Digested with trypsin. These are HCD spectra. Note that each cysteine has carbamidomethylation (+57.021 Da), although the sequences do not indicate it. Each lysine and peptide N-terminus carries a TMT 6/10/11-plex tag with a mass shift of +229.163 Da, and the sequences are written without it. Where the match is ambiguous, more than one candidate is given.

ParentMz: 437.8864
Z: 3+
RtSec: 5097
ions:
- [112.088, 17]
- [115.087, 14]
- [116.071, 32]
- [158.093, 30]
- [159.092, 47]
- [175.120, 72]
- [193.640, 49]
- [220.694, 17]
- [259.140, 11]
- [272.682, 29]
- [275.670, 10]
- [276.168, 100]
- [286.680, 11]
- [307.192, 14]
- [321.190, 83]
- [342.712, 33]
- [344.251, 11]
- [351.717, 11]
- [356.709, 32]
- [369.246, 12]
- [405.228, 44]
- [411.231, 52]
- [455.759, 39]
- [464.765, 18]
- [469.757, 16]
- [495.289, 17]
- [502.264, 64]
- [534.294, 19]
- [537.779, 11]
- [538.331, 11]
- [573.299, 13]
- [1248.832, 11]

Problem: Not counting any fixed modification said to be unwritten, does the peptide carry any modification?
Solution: Yes, phosphorylation on S3.

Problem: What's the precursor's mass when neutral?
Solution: In daltons, 1310.637, from (m/z − 1.00728) × 3.

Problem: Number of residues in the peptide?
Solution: The peptide is 8 residues long.

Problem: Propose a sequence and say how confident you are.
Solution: RWS(ph)APETR, 0.99

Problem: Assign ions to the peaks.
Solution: 175.120 -> y1 +R, 276.168 -> y2 +T, 502.264 -> y4 +PE, 573.299 -> y5 +A, 193.640 -> b1++ +R, 286.680 -> b2++ +W, 158.093 -> y1-NH3, 259.140 -> y2-NH3, 321.190 -> b3-H3PO4++, 356.709 -> b4-H3PO4++, 469.757 -> b6-H3PO4++, 405.228 -> precursor-H3PO4+++, 112.088 -> imm R-NH3, 159.092 -> imm W